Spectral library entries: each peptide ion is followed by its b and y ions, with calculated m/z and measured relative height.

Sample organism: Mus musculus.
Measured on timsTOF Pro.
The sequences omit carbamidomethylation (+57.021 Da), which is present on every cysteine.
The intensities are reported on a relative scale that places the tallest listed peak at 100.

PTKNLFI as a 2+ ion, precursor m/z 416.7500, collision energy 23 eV
peak 327.203 / 69 [b3]
peak 392.254 / 58 [y3]
peak 441.246 / 38 [b4]
peak 506.297 / 44 [y4]
peak 554.330 / 60 [b5]
peak 634.392 / 100 [y5]
peak 701.398 / 41 [b6]
peak 735.440 / 50 [y6]

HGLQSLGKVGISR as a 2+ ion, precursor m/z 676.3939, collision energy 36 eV
peak 308.172 / 90 [b3]
peak 432.257 / 10 [y4]
peak 436.230 / 93 [b4]
peak 523.262 / 29 [b5]
peak 531.325 / 64 [y5]
peak 636.346 / 100 [b6]
peak 659.420 / 21 [y6]
peak 693.368 / 90 [b7]
peak 716.441 / 82 [y7]
peak 821.463 / 67 [b8]
peak 829.525 / 48 [y8]
peak 916.557 / 43 [y9]
peak 1044.616 / 21 [y10]

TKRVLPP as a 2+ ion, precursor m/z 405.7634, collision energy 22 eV
peak 386.251 / 32 [b3]
peak 485.319 / 37 [b4]
peak 581.377 / 57 [y5]
peak 598.404 / 100 [b5]
peak 695.456 / 50 [b6]

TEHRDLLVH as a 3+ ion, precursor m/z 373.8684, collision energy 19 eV
peak 320.146 / 26 [b5^2]
peak 368.156 / 9 [b3]
peak 368.229 / 11 [y3]
peak 376.688 / 23 [b6^2]
peak 376.724 / 25 [y6^2]
peak 433.230 / 27 [b7^2]
peak 445.254 / 100 [y7^2]
peak 481.313 / 16 [y4]
peak 482.764 / 31 [b8^2]
peak 509.775 / 40 [y8^2]
peak 596.340 / 13 [y5]
peak 639.284 / 17 [b5]
peak 752.369 / 17 [b6]
peak 752.441 / 9 [y6]
peak 865.453 / 21 [b7]

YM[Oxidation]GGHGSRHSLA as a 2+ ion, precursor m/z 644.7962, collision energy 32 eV
peak 368.127 / 66 [b3]
peak 425.149 / 100 [b4]
peak 562.208 / 60 [b5]
peak 670.363 / 78 [y6]
peak 727.385 / 61 [y7]
peak 862.362 / 51 [b8]
peak 864.443 / 77 [y8]
peak 921.465 / 57 [y9]
peak 978.486 / 70 [y10]

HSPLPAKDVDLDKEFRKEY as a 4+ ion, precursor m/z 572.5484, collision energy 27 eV
peak 435.235 / 50 [b4]
peak 473.261 / 78 [b9^2]
peak 500.267 / 59 [y7^2]
peak 603.325 / 36 [b6]
peak 614.322 / 50 [y9^2]
peak 721.370 / 53 [y11^2]
peak 742.388 / 48 [y5]
peak 778.883 / 100 [y12^2]
peak 842.931 / 38 [y13^2]
peak 871.431 / 32 [y6]
peak 926.976 / 63 [y15^2]
peak 945.515 / 16 [b9]
peak 999.526 / 8 [y7]

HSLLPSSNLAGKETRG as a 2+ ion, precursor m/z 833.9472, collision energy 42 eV
peak 333.188 / 39 [y3]
peak 338.182 / 51 [b3]
peak 451.266 / 100 [b4]
peak 462.231 / 38 [y4]
peak 647.347 / 28 [y6]
peak 718.384 / 35 [y7]
peak 945.511 / 46 [y9]
peak 1020.547 / 34 [b10]
peak 1032.543 / 41 [y10]

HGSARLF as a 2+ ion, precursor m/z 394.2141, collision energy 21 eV
peak 435.271 / 51 [y3]
peak 506.309 / 24 [y4]
peak 593.341 / 42 [y5]
peak 622.342 / 32 [b6]
peak 650.362 / 100 [y6]

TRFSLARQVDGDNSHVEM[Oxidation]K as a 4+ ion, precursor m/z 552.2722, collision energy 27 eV
peak 303.174 / 71 [b5^2]
peak 373.679 / 32 [y6^2]
peak 416.743 / 98 [b7^2]
peak 423.191 / 36 [y3]
peak 430.700 / 41 [y7^2]
peak 492.257 / 22 [b4]
peak 516.724 / 47 [y9^2]
peak 522.259 / 25 [y4]
peak 574.238 / 35 [y10^2]
peak 587.820 / 30 [b10^2]
peak 605.341 / 32 [b5]
peak 616.331 / 49 [b11^2]
peak 659.318 / 35 [y5]
peak 673.844 / 95 [b12^2]
peak 676.378 / 22 [b6]
peak 687.801 / 48 [y12^2]
peak 730.866 / 84 [b13^2]
peak 746.350 / 41 [y6]
peak 765.852 / 7 [y13^2]
peak 774.382 / 100 [b14^2]
peak 832.479 / 14 [b7]
peak 892.445 / 15 [b16^2]

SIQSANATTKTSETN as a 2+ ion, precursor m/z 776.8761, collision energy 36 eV
peak 329.182 / 100 [b3]
peak 363.151 / 69 [y3]
peak 416.214 / 77 [b4]
peak 487.251 / 48 [b5]
peak 551.231 / 66 [y5]
peak 601.294 / 94 [b6]
peak 672.331 / 39 [b7]
peak 679.326 / 73 [y6]
peak 773.379 / 62 [b8]
peak 780.373 / 54 [y7]
peak 874.427 / 34 [b9]
peak 881.421 / 49 [y8]
peak 952.458 / 13 [y9]
peak 1066.501 / 82 [y10]

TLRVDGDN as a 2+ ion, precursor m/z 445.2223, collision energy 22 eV
peak 371.240 / 79 [b3]
peak 420.136 / 45 [y4]
peak 585.336 / 61 [b5]
peak 642.357 / 53 [b6]
peak 675.306 / 53 [y6]
peak 757.384 / 100 [b7]
peak 788.390 / 67 [y7]